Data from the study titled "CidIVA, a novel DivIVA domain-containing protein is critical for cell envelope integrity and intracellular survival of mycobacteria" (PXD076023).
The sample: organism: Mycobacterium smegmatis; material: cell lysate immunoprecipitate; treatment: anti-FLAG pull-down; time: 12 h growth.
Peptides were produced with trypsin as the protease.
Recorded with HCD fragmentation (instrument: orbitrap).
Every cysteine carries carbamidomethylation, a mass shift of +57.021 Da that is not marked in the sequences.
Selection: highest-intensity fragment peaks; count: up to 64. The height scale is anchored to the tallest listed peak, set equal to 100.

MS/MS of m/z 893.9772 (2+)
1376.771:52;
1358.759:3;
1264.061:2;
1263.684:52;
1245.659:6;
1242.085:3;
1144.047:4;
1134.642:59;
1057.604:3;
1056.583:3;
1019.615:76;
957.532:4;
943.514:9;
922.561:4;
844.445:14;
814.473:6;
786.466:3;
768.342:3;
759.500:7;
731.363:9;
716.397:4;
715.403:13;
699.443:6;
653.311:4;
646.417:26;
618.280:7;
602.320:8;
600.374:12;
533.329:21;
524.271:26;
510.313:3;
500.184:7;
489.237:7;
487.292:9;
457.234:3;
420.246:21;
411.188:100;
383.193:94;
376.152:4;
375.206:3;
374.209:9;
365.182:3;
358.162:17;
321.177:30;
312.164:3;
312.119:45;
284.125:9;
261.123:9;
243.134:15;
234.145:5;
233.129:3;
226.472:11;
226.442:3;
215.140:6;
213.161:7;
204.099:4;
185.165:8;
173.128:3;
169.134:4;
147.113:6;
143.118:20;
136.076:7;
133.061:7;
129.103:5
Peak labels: 147.11 [y1 +K]; 234.15 [y2 +S]; 321.18 [y3 +S]; 420.25 [y4 +V]; 533.33 [y5 +L]; 646.42 [y6 +L]; 759.50 [y7 +I]; 922.56 [y8 +Y]; 1019.62 [y9 +P]; 510.31 [y9²⁺]; 1134.64 [y10 +D]; 1263.68 [y11 +E]; 1376.77 [y12 +L]; 312.12 [b3 +[-17.0265]-QEA]; 411.19 [b4 +V]; 524.27 [b5 +L]; 653.31 [b6 +E]; 768.34 [b7 +D]; 129.10 [y1-H2O]; 1358.76 [y12-H2O]; 284.13 [a3]; 383.19 [a4]; 185.17 [internal VL-CO]; 213.16 [internal VL]; 215.14 [internal LE-CO]; 233.13 [internal PY-CO]; 243.13 [internal LE]; 261.12 [internal PY]; 358.16 [internal LED]; 374.21 [internal PYI]; 376.15 [internal DPY]; 487.29 [internal PYIL]; 489.24 [internal DPYI]; 600.37 [internal PYILL]; 699.44 [internal PYILLV]; 136.08 [Imm-Y]
ID: [-17.0265]-QEAVLEDPYILLVSSK 99%
Mass error: -0.1 ppm | Bond coverage: 13 of 15 | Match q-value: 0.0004 | Order not fixed by the main ion series: Q1-A3